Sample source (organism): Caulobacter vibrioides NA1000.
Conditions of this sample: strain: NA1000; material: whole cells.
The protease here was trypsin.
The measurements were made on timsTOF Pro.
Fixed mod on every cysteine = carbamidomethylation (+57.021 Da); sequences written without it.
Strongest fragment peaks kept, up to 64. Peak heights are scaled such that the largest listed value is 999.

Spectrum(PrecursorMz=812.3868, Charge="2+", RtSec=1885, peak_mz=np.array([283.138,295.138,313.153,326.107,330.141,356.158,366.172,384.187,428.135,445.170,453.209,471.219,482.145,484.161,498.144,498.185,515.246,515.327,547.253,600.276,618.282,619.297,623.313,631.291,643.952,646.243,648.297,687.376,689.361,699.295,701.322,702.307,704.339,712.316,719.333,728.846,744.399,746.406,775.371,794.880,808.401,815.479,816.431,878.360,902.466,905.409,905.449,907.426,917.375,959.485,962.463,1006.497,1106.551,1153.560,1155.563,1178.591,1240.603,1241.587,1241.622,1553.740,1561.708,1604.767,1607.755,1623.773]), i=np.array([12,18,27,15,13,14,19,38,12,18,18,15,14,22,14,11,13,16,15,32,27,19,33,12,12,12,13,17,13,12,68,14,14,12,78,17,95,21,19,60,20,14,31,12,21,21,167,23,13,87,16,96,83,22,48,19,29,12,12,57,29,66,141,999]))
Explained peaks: 283.138: b3, 295.138: internal-PNT-H2O, 313.153: internal-PNT, 366.172: b4-H2O, 384.187: b4, 453.209: y3, 471.219: b5, 547.253: internal-PNTSF, 600.276: b6-H2O, 618.282: b6, 623.313: y5, 648.297: internal-PNTSFT, 701.322: b7-H2O, 702.307: b7-NH3, 719.333: b7, 808.401: y7, 905.449: y8, 1006.497: y9, 1153.560: y10, 1240.603: y11, 1623.773: precursor
Peptide candidates:
  APNTSFTPGQGLYDR [confident]
Modified residues: none | Chemical formula: C71H106N20O24 | Monoisotopic mass: 1622.7689 Da | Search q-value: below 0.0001 | Protein: TonB-dependent receptor (CCNA_03444, A0A0H3CDA5)